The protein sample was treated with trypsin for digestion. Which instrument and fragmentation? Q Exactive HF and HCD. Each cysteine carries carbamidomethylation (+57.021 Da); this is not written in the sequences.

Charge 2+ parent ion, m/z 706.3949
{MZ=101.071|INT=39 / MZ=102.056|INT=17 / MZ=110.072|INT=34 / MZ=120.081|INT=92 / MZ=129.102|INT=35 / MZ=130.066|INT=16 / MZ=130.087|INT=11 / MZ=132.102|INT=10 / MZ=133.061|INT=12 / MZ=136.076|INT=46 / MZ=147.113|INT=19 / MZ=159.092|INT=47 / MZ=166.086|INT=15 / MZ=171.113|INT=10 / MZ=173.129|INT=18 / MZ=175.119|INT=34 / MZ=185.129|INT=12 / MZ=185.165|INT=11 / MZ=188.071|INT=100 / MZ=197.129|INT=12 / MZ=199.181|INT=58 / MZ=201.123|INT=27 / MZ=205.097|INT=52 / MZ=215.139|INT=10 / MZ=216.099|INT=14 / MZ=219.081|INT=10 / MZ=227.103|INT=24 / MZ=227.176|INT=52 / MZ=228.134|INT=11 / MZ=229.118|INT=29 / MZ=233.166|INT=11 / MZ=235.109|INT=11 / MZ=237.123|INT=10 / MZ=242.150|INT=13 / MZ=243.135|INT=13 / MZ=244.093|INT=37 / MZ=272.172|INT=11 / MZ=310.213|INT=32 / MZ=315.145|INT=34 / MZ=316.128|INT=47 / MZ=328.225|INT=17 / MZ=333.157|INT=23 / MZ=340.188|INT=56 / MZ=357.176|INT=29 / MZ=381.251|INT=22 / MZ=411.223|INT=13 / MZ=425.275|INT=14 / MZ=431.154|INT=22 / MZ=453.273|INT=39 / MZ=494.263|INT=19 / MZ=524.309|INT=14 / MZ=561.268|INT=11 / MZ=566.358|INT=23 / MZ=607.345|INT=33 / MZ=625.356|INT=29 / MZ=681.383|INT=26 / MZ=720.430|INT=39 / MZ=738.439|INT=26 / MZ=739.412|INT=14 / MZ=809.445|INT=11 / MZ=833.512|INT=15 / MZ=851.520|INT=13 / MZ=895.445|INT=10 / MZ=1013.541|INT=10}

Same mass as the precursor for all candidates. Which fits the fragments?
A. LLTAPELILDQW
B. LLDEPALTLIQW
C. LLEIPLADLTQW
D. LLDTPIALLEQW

Option A: LLTAPELILDQW. b and y ions matched: 9 for A, 3 for B, 4 for C and 3 for D.

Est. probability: 0.99
Identified fragments: 101.071 is imm. Q | 102.056 is imm. E | 159.092 is imm. W | 199.181 is a2 | 205.097 is y1 | 227.176 is b2 | 310.213 is b3-H2O | 315.145 is y2-H2O | 316.128 is y2-NH3 | 328.225 is b3 | 333.157 is y2 | 340.188 is int. PEL | 357.176 is int. LDQ | 381.251 is b4-H2O | 411.223 is int. APEL | 431.154 is y3-NH3 | 453.273 is int. PELI | 561.268 is y4 | 566.358 is int. PELIL | 607.345 is b6-H2O | 625.356 is b6 | 681.383 is int. PELILD | 720.430 is b7-H2O | 738.439 is b7 | 833.512 is b8-H2O | 851.520 is b8 | 1013.541 is y8